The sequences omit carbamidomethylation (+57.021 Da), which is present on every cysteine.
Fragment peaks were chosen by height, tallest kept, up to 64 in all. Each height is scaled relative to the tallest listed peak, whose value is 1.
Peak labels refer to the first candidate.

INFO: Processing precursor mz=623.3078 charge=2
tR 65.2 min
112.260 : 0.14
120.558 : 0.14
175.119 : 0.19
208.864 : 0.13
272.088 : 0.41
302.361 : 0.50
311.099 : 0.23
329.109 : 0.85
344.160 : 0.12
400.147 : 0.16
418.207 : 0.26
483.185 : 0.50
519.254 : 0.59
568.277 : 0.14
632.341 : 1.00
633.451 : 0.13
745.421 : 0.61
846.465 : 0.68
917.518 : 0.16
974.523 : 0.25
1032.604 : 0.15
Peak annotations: 175.119 (y1), 272.088 (b2), 311.099 (b3-18), 329.109 (b3), 344.160 (y3-17), 400.147 (b4), 418.207 (y4), 483.185 (b5-18), 519.254 (y5), 632.341 (y6), 745.421 (y7), 846.465 (y8), 917.518 (y9), 974.523 (y10)
Top candidate: (fo)-NEGATLITGGER
Posterior probability: 0.90
PTMs: formylation on the N-terminus | Formula: C50H84N16O21 | Calculated mass: 1244.5997 Da | Intensity explained: 82% | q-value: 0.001 | Source protein: Potassium-activated aldehyde dehydrogenase, mitochondrial (ALD4, P46367) | Position in protein: 384-395

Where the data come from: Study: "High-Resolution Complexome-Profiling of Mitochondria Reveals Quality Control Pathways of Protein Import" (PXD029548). The sample was sourced from Saccharomyces cerevisiae. Complexome profiling of yeast mitochondria: digitonin-solubilised mitochondrial protein assemblies were separated by blue native gel electrophoresis, the gel lane was cryo-sliced into 0.3 mm slices and each slice was analysed by quantitative LC-MS to build abundance-mass profiles for the mitochondrial proteome. The profiles were used to find assemblies and quality-control factors at the protein import gate. Sample details: material: isolated mitochondria; extract: digitonin-solubilised protein complexes, blue native gel slice; fraction: gel slice 113. The digesting enzyme was trypsin. Which instrument? Orbitrap Exploris 480.